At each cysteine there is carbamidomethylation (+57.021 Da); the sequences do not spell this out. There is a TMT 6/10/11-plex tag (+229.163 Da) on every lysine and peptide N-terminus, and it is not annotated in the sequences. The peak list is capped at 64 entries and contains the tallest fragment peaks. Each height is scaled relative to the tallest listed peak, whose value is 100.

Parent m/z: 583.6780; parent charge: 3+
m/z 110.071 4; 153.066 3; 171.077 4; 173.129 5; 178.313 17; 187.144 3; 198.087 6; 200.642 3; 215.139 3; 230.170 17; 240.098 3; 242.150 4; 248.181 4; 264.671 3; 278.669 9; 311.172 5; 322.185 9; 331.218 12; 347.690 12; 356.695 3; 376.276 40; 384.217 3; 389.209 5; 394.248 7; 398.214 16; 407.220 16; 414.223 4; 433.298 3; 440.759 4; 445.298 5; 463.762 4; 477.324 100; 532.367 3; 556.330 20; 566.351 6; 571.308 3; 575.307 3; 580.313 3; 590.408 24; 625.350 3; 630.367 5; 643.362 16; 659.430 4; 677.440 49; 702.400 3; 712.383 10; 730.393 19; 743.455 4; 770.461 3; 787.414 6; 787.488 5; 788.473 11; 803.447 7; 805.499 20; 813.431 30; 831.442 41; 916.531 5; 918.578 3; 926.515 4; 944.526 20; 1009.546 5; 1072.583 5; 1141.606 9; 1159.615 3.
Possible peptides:
  TPQSSTLQSITK 99%
Mods: only the fixed ones; Elemental formula: C70[13C]8H135N17[15N]2O25; Matched intensity: 73%; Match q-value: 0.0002; Neutral mass: 1748.012 Da; Order taken from the database: P2-Q3
Assignments:
m/z 110.071 4 "?"; 153.066 3 "?"; 171.077 4 "?"; 173.129 5 "?"; 178.313 17 "?"; 187.144 3 "int. TL-CO"; 198.087 6 "?"; 200.642 3 "?"; 215.139 3 "int. TL"; 230.170 17 "tag ion"; 240.098 3 "?"; 242.150 4 "int. LQ"; 248.181 4 "?"; 264.671 3 "?"; 278.669 9 "?"; 311.172 5 "?"; 322.185 9 "?"; 331.218 12 "b1"; 347.690 12 "?"; 356.695 3 "?"; 376.276 40 "y1"; 384.217 3 "?"; 389.209 5 "?"; 394.248 7 "y5-H2O++"; 398.214 16 "?"; 407.220 16 "?"; 414.223 4 "?"; 433.298 3 "?"; 440.759 4 "?"; 445.298 5 "?"; 463.762 4 "?"; 477.324 100 "y2"; 532.367 3 "?"; 556.330 20 "b3"; 566.351 6 "?"; 571.308 3 "?"; 575.307 3 "?"; 580.313 3 "?"; 590.408 24 "y3"; 625.350 3 "b4-H2O"; 630.367 5 "?"; 643.362 16 "b4"; 659.430 4 "y4-H2O"; 677.440 49 "y4"; 702.400 3 "a5"; 712.383 10 "b5-H2O"; 730.393 19 "b5"; 743.455 4 "?"; 770.461 3 "?"; 787.414 6 "?"; 787.488 5 "y5-H2O"; 788.473 11 "y5-NH3"; 803.447 7 "a6"; 805.499 20 "y5"; 813.431 30 "b6-H2O"; 831.442 41 "b6"; 916.531 5 "a7"; 918.578 3 "y6"; 926.515 4 "b7-H2O"; 944.526 20 "b7"; 1009.546 5 "?"; 1072.583 5 "b8"; 1141.606 9 "b9-H2O"; 1159.615 3 "b9".

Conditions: The origin of the sample is Arabidopsis thaliana. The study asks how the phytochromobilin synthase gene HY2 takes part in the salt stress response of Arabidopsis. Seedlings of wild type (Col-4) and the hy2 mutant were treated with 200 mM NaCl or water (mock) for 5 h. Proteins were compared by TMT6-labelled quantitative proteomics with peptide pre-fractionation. Sample conditions: strain: Col-4; material: seedlings; genotype: wild type; medium: half-strength Murashige and Skoog, 1% sucrose, agar; fraction: 5. Protease for the digest: trypsin. The instrument in this experiment was Orbitrap Fusion Lumos; ions were fragmented by HCD.